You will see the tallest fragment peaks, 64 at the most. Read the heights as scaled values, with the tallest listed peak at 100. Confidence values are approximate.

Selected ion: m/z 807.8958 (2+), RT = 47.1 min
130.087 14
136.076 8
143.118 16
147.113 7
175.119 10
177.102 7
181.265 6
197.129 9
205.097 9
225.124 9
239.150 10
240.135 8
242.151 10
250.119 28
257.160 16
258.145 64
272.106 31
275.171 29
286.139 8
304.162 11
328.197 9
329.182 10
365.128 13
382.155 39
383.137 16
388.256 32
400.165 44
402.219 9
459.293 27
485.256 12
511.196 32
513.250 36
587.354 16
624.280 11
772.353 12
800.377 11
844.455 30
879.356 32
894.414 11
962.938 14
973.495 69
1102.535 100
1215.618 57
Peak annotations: y1 +K = 147.113, y2 +Q = 275.171, y3 +L = 388.256, y4 +A = 459.293, y5 +Q = 587.354, y7 +EQ = 844.455, y8 +E = 973.495, y9 +E = 1102.535, y10 +L = 1215.618, b2 +C[Pyro-carbamidomethyl]K = 272.106, b3 +Q = 400.165, b4 +L = 513.250, y1-NH3 = 130.087, y2-H2O = 257.160, y2-NH3 = 258.145, b3-H2O = 382.155, b3-NH3 = 383.137, b5-H2O = 624.280, a4 = 485.256, int(QL) = 242.151
Putative peptide: C[Pyro-carbamidomethyl]KQLEEEQQALQK
ID confidence: 75%

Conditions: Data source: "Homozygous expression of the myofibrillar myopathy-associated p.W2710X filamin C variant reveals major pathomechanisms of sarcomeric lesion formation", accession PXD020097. This one is from Mus musculus. Sample conditions: material: soleus muscle fiber sarcoplasm, laser-microdissected; extract: tryptic digest. Proteins were digested with trypsin. Mass spectrometer used: Q Exactive.